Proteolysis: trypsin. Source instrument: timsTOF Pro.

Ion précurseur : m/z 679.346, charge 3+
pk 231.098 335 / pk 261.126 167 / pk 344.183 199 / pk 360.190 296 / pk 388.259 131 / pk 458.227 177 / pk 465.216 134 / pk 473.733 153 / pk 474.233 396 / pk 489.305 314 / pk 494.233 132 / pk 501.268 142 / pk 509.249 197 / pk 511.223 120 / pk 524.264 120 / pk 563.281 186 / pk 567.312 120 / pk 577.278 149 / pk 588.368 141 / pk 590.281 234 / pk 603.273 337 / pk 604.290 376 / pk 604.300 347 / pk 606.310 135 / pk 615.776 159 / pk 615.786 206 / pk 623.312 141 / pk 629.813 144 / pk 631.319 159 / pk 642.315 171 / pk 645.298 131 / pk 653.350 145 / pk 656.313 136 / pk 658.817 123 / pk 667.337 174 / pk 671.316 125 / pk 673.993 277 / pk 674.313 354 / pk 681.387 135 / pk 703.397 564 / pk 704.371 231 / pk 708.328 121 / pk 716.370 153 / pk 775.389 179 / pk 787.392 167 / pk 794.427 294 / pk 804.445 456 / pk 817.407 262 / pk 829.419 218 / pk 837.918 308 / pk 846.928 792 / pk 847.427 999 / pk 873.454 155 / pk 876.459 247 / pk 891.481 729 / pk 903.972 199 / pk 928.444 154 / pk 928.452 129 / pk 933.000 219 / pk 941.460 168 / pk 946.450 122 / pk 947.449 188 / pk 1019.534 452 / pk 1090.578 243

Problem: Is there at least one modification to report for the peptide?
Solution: No reportable modification.

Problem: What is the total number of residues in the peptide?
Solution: 19 amino acid residues.

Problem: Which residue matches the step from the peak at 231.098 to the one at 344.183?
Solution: The gap comes to 113.085. The residue that fits is leucine or isoleucine (L/I), residue mass 113.084.

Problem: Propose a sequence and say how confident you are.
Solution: {"TEIPYVNEAQSTDVTAAVK": "near certain"}

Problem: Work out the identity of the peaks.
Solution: 847.427 = y16^2+ 13C; 846.928 = y16^2+; 891.481 = y9; 703.397 = y7; 804.445 = y8; 1019.534 = y10; 474.233 = internal-PYVN; 674.313 = internal-PYVNEA; 604.300 = b5; 231.098 = b2; 489.305 = y5; 837.918 = y16-H2O^2+; 360.190 = internal-PYV; 817.407 = b7; 1090.578 = y11; 344.183 = b3; 667.337 = y13^2+; 928.444 = b8-H2O; 501.268 = y10-H2O^2+; 588.368 = y6; 388.259 = y4; 658.817 = y13-NH3^2+; 946.450 = b8

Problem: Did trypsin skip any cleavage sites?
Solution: Zero.

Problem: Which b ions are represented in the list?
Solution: b2, b3, b5, b7 and b8.

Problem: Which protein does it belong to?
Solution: OmpH family outer membrane protein (FSA04_16420, A0A5C6K6X2), residues 143 to 161; number of other genes with the same peptide: 1.

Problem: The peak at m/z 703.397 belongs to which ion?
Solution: m/z 703.397 is identified as y7, representing the last 7 residues (DVTAAVK), charge 1+.